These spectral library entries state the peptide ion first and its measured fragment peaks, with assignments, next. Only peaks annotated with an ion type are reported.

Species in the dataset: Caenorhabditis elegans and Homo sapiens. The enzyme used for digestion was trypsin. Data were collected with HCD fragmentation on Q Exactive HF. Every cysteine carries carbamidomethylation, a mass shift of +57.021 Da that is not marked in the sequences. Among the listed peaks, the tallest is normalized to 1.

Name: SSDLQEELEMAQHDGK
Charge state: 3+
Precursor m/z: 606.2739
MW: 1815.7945
- 290.098   1.00 b_3
- 147.113   0.93 y_1
- 129.102   0.92 y_1-H2O
- 272.088   0.79 b_3-H2O
- 456.219   0.77 y_4
- 147.076   0.75 a_2
- 175.072   0.64 b_2
- 204.135   0.63 y_2
- 786.359   0.61 y_7
- 655.313   0.58 y_6
- 130.086   0.56 y_1-NH3
- 157.061   0.55 b_2-H2O
- 915.403   0.53 y_8
- 1157.521   0.35 y_10
- 699.308   0.34 y_12-NH3^2
- 319.162   0.33 y_3
- 187.109   0.31 y_2-NH3
- 584.279   0.30 y_5
- 1028.481   0.30 y_9
- 567.257   0.29 y_5-NH3
- 698.810   0.28 y_12-H2O^2
- 1286.557   0.28 y_11
$$$$
Estimated confidence: secure, 99%

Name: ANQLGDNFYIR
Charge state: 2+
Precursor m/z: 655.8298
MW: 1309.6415
- 136.076   1.00 imm. Y
- 175.119   0.65 y_1
- 120.081   0.49 imm. F
- 884.426   0.35 y_7
- 101.071   0.34 imm. Q
- 997.516   0.18 y_8
- 712.381   0.15 y_5
- 186.087   0.15 b_2
- 314.142   0.14 b_3
- 112.087   0.11 imm. R-NH3
- 158.093   0.09 a_2
- 169.061   0.08 b_2-NH3
- 286.141   0.08 int LGD
$$$$
Estimated confidence: secure, 98%

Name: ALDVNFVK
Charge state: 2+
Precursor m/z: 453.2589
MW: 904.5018
- 86.097   1.00 imm. L/I
- 72.081   0.69 imm. V
- 157.134   0.56 a_2
- 120.081   0.25 imm. F
- 147.113   0.21 y_1
- 129.103   0.18 y_1-H2O
- 229.118   0.15 int LD
- 84.081   0.13 imm. K-NH3
- 329.145   0.13 int DVN
- 721.389   0.13 y_6
- 201.124   0.12 int LD-CO
- 185.129   0.12 b_2
- 130.087   0.11 y_1-NH3
- 476.215   0.07 int DVNF
- 187.108   0.06 int DV-CO
- 88.040   0.05 imm. D
- 246.182   0.04 y_2
- 606.364   0.04 y_5
- 361.187   0.04 int VNF
- 215.102   0.03 int DV
- 393.251   0.03 y_3
- 87.056   0.03 imm. N
- 300.157   0.03 b_3
- 262.120   0.03 int NF
- 507.299   0.03 y_4
- 234.124   0.02 int NF-CO
$$$$
Estimated confidence: secure, 99%

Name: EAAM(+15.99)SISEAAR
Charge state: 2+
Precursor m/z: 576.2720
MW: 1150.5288
- 733.383   1.00 y_7
- 533.268   0.93 y_5
- 86.097   0.77 imm. L/I
- 175.119   0.59 y_1
- 173.092   0.42 a_2
- 646.354   0.36 y_6
- 201.087   0.33 b_2
- 816.422   0.24 y_8-CH4SO
- 715.373   0.24 y_7-H2O
- 401.148   0.20 b_4-H2O
- 567.265   0.19 prec-H2O^2
- 183.076   0.19 b_2-H2O
- 102.055   0.19 a_1
- 887.452   0.18 y_9-CH4SO
- 254.113   0.17 b_3-H2O
- 317.193   0.17 y_3
- 272.123   0.15 b_3
- 84.045   0.14 imm. E-H2O
- 358.189   0.14 y_7-H2O^2
- 880.417   0.13 y_8
- 446.235   0.13 y_4
$$$$
Estimated confidence: secure, 99%